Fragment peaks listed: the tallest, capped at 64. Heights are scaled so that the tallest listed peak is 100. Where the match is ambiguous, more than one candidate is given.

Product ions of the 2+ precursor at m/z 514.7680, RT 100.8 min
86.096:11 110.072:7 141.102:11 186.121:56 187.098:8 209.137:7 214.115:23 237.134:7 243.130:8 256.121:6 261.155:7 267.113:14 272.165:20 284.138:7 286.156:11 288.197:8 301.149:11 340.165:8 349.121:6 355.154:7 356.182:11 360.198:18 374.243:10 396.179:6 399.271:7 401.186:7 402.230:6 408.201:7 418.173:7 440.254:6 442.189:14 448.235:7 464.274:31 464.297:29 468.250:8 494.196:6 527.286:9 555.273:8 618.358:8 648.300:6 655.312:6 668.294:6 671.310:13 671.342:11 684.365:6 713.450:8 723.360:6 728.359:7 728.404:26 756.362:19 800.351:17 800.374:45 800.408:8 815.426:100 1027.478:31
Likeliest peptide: unidentified

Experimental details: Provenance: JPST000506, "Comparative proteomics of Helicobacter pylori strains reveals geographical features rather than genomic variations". Protease used: trypsin.